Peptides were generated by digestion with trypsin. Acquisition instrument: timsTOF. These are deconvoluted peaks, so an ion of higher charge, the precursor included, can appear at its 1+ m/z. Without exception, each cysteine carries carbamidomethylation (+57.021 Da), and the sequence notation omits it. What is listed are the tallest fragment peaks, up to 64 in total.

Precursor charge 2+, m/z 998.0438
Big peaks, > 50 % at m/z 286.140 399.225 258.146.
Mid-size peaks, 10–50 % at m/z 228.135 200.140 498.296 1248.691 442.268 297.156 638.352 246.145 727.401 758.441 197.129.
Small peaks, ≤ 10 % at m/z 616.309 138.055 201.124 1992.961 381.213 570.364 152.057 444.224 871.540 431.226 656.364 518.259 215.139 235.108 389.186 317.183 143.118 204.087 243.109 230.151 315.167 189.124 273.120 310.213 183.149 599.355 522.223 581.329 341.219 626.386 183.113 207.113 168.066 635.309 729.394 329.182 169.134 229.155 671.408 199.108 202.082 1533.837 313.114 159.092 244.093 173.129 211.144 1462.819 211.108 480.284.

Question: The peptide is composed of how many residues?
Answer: 18 residues long.

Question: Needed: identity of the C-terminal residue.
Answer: N, that is, asparagine.

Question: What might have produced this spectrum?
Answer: NLSFATIYDVLSTKPVLN
How sure: confident

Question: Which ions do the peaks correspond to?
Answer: 246.145: y2+, 442.268: y4+, 570.364: y5+, 671.408: y6+, 758.441: y7+, 871.540: y8+, 1248.691: y11+, 1462.819: y13+, 1533.837: y14+, 228.135: b2+, 315.167: b3+, 211.108: b2-NH3+, 297.156: b3-H2O+, 444.224: b4-H2O+, 616.309: b6-H2O+, 729.394: b7-H2O+, 200.140: a2+, 310.213: internal-PVL, 317.183: internal-STK

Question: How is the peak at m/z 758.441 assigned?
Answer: The ion y7+ accounts for m/z 758.441: the last 7 residues (STKPVLN), charge 1+.

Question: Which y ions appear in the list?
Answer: y2, y4, y5, y6, y7, y8, y11, y13 and y14.

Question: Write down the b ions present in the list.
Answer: b2 and b3.

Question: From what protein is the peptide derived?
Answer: Acid ceramidase (Asah1, Q9WV54), residues 347 to 364.